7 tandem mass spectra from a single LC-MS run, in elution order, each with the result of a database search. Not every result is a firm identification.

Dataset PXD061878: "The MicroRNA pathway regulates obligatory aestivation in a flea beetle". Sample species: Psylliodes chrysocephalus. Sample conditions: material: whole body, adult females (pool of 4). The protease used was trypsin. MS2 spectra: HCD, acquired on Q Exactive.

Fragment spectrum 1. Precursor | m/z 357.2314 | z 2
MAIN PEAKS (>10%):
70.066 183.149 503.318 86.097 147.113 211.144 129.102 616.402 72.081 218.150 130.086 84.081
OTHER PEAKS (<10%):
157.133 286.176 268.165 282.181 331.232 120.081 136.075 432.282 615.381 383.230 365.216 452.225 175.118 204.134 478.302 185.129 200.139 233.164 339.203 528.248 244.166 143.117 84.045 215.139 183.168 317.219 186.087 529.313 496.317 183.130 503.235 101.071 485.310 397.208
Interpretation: PLATLAK
Confidence: 99%
PTMs: none
Elemental formula: C33H60N8O9
Calculated monoisotopic mass: 712.4483 Da
Error: -0.1 ppm
Explained intensity: 86%
Protein's organism: Psylliodes chrysocephalus
Peptide ends: one end was not made by the enzyme
Fragment matches:
147.113	y1
218.150	y2
331.232	y3
432.282	y4
503.318	y5
616.402	y6
211.144	b2
282.181	b3
383.230	b4
496.317	b5
129.102	y1-H2O
130.086	y1-NH3
200.139	y2-H2O
485.310	y5-H2O
365.216	b4-H2O
478.302	b5-H2O
183.149	a2
157.133	internal-LA-CO
185.129	internal-LA
215.139	internal-TL
268.165	internal-LAT-H2O
286.176	internal-LAT
70.066	immonium P
84.081	immonium K-NH3
86.097	immonium L/I

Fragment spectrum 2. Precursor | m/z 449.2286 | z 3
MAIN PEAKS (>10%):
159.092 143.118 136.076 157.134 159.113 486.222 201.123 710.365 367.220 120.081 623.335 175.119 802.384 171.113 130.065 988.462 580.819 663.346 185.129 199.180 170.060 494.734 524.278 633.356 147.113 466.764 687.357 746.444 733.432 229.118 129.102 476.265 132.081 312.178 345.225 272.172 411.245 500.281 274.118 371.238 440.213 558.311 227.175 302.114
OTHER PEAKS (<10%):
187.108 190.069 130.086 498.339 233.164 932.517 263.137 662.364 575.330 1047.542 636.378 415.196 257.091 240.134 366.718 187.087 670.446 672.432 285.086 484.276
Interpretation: GLSVWDEFVHR via the M+1 peak
Confidence: 99%
PTMs: none
Elemental formula: C62H89N17O17
Calculated monoisotopic mass: 1343.6622 Da
Explained intensity: 35%
Protein's organism: Psylliodes chrysocephalus
Fragment matches:
175.119	y1
312.178	y2
411.245	y3
558.311	y4
687.357	y5
802.384	y6
988.462	y7
494.734	y7++
171.113	b2
486.222	y7-NH3++
240.134	b3-H2O
143.118	a2
120.081	immonium F
159.092	immonium W

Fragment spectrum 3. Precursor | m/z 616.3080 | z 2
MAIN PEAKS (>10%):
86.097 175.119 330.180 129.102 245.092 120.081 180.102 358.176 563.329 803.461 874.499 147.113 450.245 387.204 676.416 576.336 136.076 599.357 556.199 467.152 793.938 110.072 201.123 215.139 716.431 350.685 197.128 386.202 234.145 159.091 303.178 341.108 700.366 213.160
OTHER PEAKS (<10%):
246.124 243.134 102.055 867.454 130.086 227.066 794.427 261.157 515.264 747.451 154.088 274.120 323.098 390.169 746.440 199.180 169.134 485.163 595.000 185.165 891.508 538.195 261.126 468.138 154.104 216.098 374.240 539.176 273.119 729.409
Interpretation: EN[Ammonia-loss]NSGAILFAGR
Confidence: 50%
Close rivals: ENN[Ammonia-loss]SGAILFAGR 20%
Same sequence; the site is what is uncertain.
Fragment matches for the first candidate:
175.119	y1
303.178	y3
450.245	y4
563.329	y5
676.416	y6
747.451	y7
891.508	y9
227.066	b2
341.108	b3
485.163	b5
556.199	b6
323.098	b3-H2O
467.152	b5-H2O
468.138	b5-NH3
538.195	b6-H2O
539.176	b6-NH3
102.055	a1
216.098	internal-SGA
86.097	immonium L/I
120.081	immonium F

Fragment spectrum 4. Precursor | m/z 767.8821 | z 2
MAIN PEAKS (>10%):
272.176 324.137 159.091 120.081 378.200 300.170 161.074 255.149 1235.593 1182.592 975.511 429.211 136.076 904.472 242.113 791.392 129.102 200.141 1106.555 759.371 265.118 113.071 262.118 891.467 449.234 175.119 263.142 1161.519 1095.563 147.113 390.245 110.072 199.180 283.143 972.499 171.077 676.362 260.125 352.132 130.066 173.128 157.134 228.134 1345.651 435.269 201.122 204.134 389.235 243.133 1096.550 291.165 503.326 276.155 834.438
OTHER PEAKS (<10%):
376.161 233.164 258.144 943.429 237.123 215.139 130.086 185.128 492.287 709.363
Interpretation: WLEMAIN[Deamidated]NIASSGK
Confidence: 95%
PTMs: deamidation on N7
Elemental formula: C67H107N17O22S
Calculated monoisotopic mass: 1533.7497 Da
Error: -0.1 ppm
Explained intensity: 41%
Protein's organism: Psylliodes chrysocephalus
Fragment matches:
147.113	y1
204.134	y2
291.165	y3
378.200	y4
449.234	y5
676.362	y7
791.392	y8
904.472	y9
975.511	y10
1106.555	y11
1235.593	y12
300.170	b2
429.211	b3
129.102	y1-H2O
130.086	y1-NH3
272.176	a2
759.371	prec-NH3++
159.091	immonium W

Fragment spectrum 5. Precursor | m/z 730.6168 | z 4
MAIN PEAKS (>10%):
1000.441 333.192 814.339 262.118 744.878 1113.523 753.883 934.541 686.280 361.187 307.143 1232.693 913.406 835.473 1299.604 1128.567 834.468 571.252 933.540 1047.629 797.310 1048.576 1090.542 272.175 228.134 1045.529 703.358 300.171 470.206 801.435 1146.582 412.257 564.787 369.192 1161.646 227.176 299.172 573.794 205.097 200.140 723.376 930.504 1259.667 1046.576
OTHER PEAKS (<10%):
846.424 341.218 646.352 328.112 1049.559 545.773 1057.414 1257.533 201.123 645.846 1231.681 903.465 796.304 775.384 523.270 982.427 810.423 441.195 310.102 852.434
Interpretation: FGGVPLGHSPVLEDTIWLSVQDTYC[Carbamidomethyl]K via the M+1 peak
Confidence: 99%
PTMs: carbamidomethylation on C25
Elemental formula: C133H200N32O40S
Calculated monoisotopic mass: 2917.4320 Da
Explained intensity: 60%
Protein's organism: Psylliodes chrysocephalus
Fragment matches:
307.143	y2
470.206	y3
571.252	y4
686.280	y5
814.339	y6
913.406	y7
1000.441	y8
1113.523	y9
1299.604	y10
205.097	b2
262.118	b3
361.187	b4
852.434	b9
1161.646	b12
645.846	b13++
703.358	b14++
753.883	b15++
810.423	b16++
903.465	b17++
797.310	y6-NH3
982.427	y8-H2O
744.878	b15-H2O++
333.192	a4
200.140	internal-VQ-CO
201.123	internal-LS
228.134	internal-VQ
272.175	internal-IW-CO
300.171	internal-IW
646.352	b13++ iso1

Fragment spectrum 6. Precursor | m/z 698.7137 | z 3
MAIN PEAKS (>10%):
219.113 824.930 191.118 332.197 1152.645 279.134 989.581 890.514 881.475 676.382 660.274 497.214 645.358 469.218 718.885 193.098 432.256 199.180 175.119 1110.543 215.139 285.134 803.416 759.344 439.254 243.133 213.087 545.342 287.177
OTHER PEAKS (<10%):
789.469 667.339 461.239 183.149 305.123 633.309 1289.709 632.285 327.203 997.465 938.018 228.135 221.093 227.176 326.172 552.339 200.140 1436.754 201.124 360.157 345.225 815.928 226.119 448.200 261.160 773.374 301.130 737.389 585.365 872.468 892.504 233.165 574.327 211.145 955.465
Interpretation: AFLLPDFHYVTLMISGIR via the M+1 peak
Confidence: 99%
PTMs: none
Elemental formula: C100H153N23O24S
Calculated monoisotopic mass: 2092.1180 Da
Explained intensity: 75%
Protein's organism: Psylliodes chrysocephalus
Fragment matches:
175.119	y1
345.225	y3
432.256	y4
545.342	y5
676.382	y6
789.469	y7
890.514	y8
989.581	y9
1152.645	y10
1289.709	y11
645.358	y11++
718.885	y12++
824.930	y14++
881.475	y15++
938.018	y16++
219.113	b2
332.197	b3
815.928	y14-H2O++
872.468	y15-H2O++
191.118	a2
183.149	internal-LP-CO
199.180	internal-LL-CO
201.124	internal-VT
211.145	internal-LP
213.087	internal-PD
215.139	internal-TL
227.176	internal-LL
233.165	internal-FL-CO
261.160	internal-FL
285.134	internal-FH
301.130	internal-HY
326.172	internal-LPD
360.157	internal-PDF
439.254	internal-LLPD
448.200	internal-FHY
497.214	internal-PDFH
660.274	internal-PDFHY
759.344	internal-PDFHYV

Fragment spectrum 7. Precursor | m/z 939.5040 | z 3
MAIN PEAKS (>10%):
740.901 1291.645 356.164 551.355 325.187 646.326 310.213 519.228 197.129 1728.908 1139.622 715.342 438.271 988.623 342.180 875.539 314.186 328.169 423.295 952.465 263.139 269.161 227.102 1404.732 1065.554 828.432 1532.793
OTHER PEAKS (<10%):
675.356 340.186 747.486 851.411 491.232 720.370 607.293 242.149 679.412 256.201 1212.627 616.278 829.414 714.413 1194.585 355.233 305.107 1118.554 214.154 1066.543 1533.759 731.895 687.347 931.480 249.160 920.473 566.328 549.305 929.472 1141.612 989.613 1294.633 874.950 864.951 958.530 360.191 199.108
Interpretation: Q[Deamidated]MIYPVIIQPVQIPELTMIEETTK via the M+1 peak
Confidence: 75%
Close rivals: QMIYPVIIQ[Deamidated]PVQIPELTMIEETTK via the M+1 peak 5%; QMIYPVIIQPVQIPELTMIEETTK via the M+2 peak 5%
Either deamidation, or the instrument picked a heavier isotope.
Fragment matches for the first candidate:
607.293	y5
720.370	y6
851.411	y7
952.465	y8
1065.554	y9
1194.585	y10
1291.645	y11
646.326	y11++
1404.732	y12
1532.793	y13
1728.908	y15
864.951	y15++
920.473	y16-NH3++
356.164	b3-H2O
519.228	b4-H2O
616.278	b5-H2O
715.342	b6-H2O
828.432	b7-H2O
829.414	b7-NH3
310.213	internal-PVI
325.187	internal-QPV
340.186	internal-IPE
355.233	internal-IIQ
360.191	internal-YPV
423.295	internal-PVII
438.271	internal-IQPV
551.355	internal-PVIIQ